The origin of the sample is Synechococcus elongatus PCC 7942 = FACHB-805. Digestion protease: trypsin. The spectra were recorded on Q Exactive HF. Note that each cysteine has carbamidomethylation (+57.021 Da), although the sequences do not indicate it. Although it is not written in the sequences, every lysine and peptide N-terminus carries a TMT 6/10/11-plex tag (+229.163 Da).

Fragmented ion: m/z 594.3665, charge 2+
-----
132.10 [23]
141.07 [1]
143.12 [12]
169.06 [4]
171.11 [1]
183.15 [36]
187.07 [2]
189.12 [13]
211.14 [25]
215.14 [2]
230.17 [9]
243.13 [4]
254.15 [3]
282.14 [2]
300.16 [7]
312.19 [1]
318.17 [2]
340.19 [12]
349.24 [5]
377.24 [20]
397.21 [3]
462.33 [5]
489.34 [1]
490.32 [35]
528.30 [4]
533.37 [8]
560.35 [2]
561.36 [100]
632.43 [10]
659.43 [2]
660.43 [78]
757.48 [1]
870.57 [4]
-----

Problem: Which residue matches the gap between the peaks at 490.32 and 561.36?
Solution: Measured gap 71.04 versus residue mass 71.04: a match to alanine (A).

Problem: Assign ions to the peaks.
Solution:
132.10: y1
169.06: EG-H2O internal
171.11: y2-H2O
183.15: PL-CO internal
187.07: EG internal
189.12: y2
211.14: PL internal
215.14: LE-CO internal
230.17: tag ion
243.13: LE internal
300.16: y3-H2O
318.17: y3
340.19: PLE internal
349.24: a1
377.24: b1
397.21: PLEG internal
462.33: a2
490.32: b2
528.30: y5
533.37: a3
561.36: b3
632.43: a4
660.43: b4
757.48: b5
870.57: b6

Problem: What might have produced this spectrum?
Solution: FLAVPLEGL (99%)

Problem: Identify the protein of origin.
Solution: Photosystem I assembly protein Ycf4 (ycf4, Q31QI3), residues 180 to 188; number of other genes with the same peptide: 1.